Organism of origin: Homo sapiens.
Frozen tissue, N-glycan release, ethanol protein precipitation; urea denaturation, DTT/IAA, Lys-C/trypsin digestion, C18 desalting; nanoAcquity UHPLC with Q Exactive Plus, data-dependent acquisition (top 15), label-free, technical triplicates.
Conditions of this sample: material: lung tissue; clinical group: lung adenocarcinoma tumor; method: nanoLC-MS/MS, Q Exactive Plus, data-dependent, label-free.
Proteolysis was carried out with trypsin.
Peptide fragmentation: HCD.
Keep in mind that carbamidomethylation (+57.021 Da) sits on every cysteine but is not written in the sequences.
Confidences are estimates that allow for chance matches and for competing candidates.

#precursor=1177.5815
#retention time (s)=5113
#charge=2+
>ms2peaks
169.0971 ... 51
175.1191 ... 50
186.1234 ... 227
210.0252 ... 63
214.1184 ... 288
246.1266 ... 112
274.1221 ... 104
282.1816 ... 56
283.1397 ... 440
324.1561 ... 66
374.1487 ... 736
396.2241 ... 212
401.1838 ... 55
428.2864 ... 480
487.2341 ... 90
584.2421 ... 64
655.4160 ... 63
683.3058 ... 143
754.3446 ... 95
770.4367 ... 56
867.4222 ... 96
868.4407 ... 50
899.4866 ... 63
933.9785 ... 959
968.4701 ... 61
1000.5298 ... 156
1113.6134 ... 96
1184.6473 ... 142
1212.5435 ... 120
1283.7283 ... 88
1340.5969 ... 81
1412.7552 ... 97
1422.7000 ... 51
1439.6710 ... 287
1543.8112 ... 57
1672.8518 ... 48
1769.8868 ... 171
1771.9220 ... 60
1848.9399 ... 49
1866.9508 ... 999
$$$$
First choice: NVCLPPEMEVALTEDQVPALK as its M+1 isotope
Assignment confidence: 0.90
Elemental formula: C102H169N25O34S2 | Theoretical neutral mass: 2352.1705 Da | Protein match: Microtubule-associated protein 4 (MAP4, P27816) | Position in protein: 533-553 | Order not shown by the fragments: N1-V2, Q16-V17, P18-K21
Labelled peaks: 428.2864 y4+; 655.4160 y6+; 770.4367 y7+; 899.4866 y8+; 1000.5298 y9+; 1113.6134 y10+; 1184.6473 y11+; 1283.7283 y12+; 1412.7552 y13+; 1543.8112 y14+; 1672.8518 y15+; 1769.8868 y16+; 1866.9508 y17+; 933.9785 y17++; 214.1184 b2+; 374.1487 b3+; 487.2341 b4+; 1848.9399 y17-H2O+; 186.1234 a2+; 169.0971 internal PA; 246.1266 internal CL-CO; 274.1221 internal CL; 282.1816 internal PAL; 324.1561 internal PPE; 396.2241 internal QVPA; 584.2421 internal PPEME; 683.3058 internal PPEMEV